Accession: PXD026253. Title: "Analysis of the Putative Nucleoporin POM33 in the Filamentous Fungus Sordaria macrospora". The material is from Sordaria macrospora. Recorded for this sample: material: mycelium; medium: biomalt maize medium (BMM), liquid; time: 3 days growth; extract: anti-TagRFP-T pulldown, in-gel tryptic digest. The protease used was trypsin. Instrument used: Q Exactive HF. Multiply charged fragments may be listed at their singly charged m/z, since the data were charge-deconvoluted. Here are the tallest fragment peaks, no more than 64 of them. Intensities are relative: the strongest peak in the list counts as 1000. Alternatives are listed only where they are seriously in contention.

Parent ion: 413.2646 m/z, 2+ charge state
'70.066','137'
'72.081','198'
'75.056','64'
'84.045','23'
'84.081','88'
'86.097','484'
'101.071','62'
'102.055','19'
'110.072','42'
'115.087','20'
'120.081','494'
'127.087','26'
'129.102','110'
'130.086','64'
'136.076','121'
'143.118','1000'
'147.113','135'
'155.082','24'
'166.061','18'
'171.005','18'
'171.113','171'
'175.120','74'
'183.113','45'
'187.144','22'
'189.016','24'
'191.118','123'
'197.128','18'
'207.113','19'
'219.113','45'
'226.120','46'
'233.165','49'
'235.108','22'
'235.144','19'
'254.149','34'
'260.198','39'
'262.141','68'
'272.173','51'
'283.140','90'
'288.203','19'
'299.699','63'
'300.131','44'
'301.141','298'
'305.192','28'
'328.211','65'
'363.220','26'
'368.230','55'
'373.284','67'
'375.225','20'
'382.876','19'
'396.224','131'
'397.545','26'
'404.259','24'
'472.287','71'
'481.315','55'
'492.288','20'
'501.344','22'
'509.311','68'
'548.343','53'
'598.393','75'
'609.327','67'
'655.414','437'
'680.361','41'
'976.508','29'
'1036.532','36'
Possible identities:
#1 GIGPQLLK 99%
PTMs: none; Precursor mass error: +3.2 ppm; Share of listed intensity explained: 57%; Bonds covered: 6 of 7; Order not fixed by the main ion series: G1-I2
Ion assignments: 143.118: a2+; 86.097: immonium L/I; 655.414: y6+; 171.113: b2+; 70.066: immonium P; 147.113: y1+; 396.224: int(IGPQ); 129.102: y1-H2O+; 283.140: int(GPQ); 84.081: immonium K-NH3; 598.393: y5+; 373.284: y3+; 328.211: y6++; 130.086: y1-NH3+; 299.699: y5++; 101.071: immonium Q; 226.120: int(PQ); 260.198: y2+; 127.087: int(GP-CO); 404.259: parent-H2O++; 155.082: int(GP); 84.045: immonium Q-NH3; 501.344: y4+